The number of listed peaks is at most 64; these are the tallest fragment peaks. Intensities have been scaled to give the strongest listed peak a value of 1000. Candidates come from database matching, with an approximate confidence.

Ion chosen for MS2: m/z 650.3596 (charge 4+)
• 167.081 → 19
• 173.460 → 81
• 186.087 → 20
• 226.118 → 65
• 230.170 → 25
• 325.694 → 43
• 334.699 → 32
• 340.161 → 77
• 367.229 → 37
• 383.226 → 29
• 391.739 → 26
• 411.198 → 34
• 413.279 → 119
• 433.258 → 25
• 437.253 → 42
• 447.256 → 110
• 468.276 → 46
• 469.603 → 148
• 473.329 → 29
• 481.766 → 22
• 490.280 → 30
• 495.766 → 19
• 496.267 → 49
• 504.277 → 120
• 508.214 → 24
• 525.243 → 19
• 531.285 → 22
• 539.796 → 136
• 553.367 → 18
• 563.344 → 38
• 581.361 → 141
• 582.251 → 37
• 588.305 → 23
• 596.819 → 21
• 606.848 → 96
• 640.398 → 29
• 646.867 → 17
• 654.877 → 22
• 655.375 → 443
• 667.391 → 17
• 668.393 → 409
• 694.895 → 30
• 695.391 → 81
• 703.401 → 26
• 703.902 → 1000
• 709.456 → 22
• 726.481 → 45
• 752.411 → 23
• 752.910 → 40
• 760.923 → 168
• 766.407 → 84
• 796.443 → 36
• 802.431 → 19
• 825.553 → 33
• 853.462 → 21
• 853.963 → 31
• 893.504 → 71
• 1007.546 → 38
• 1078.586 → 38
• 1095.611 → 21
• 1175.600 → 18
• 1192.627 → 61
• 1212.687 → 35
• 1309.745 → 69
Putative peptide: (+229.16)-HTLSPQNANPPSGQDVPRPK(+229.16)
Reliability: 0.99
Other contenders: none
Modifications: a TMT 6/10/11-plex tag on the N-terminus and a TMT 6/10/11-plex tag on K20 | Chemical formula: C107[13C]8H186N32[15N]2O34 | Backbone bonds with an ion: 14 of 19 | Organism: Homo sapiens | Measured neutral mass: 2597.409 Da
Identified fragments:
186.087	internal-NA
226.118	internal-PQ
230.170	whole tag
325.694	b4-H2O++
334.699	b4++
340.161	internal-PQN
367.229	b1
383.226	b5++
411.198	internal-PQNA
413.279	y5++
437.253	y10+++
447.256	b6++
468.276	b2
469.603	y11+++
473.329	y2
495.766	b7-NH3++
504.277	b7++
525.243	internal-PQNAN
531.285	b8-NH3++
539.796	b8++
553.367	a3
581.361	b3
582.251	internal-PPSGQD
588.305	b9-NH3++
596.819	b9++
606.848	y9++
640.398	a4
646.867	y10-NH3++
655.375	y10++
668.393	b4
694.895	y11-H2O++
695.391	y11-NH3++
703.902	y11++
709.456	y4-NH3
726.481	y4
752.411	y12-NH3++
752.910	y12-NH3++ isotope
760.923	y12++
796.443	y13++
825.553	y5
853.462	y14++
853.963	y14++ isotope
893.504	b6
1007.546	b7
1078.586	b8
1175.600	b9-NH3
1192.627	b9
1212.687	y9
1309.745	y10

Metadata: The sample analysed here came from Homo sapiens. The proteins underwent trypsin digestion. Mass spectrometer: Orbitrap Fusion. Fragmentation method: HCD.